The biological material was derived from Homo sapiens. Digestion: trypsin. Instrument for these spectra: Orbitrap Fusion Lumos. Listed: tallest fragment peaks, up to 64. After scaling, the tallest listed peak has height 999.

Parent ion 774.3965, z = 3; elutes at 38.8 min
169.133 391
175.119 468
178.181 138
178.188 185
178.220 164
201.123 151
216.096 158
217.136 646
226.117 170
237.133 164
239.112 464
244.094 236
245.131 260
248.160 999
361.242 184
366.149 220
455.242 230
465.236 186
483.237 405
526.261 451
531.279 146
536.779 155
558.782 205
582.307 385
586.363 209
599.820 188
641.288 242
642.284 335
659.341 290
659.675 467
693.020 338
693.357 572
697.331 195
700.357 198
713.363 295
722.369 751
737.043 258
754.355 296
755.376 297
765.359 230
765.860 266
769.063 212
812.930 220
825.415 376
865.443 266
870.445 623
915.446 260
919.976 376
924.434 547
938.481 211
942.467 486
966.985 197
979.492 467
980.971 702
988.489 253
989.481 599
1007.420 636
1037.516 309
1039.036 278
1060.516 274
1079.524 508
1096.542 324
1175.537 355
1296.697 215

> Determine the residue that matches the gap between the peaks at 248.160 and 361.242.
A difference of 113.082 is observed; it matches leucine or isoleucine (L/I), residue mass 113.084.

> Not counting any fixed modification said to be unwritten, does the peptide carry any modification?
Negative.

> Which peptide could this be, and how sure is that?
LMTHVDKAEGTTYRDELLTK [near certain, 99%]

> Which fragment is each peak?
y(2) (248.160); b(17)++ (980.971); a(2) (217.136); y(15)++ (870.445); y(18)+++ isotope (693.357); b(16)++ (924.434); b(19)-NH3++ (1079.524); y(17)+++ isotope (659.675); y(17)-H2O++ (979.492); int(TH) (239.112); b(4) (483.237); b(5) (582.307); y(16)++ (919.976); y(18)+++ (693.020); b(18)++ (1037.516); y(12)++ (713.363); y(17)+++ (659.341); y(18)++ (1039.036); b(2) (245.131); a(4) (455.242); y(14)++ (812.930); b(6) (697.331); y(3) (361.242); int(HV) (237.133)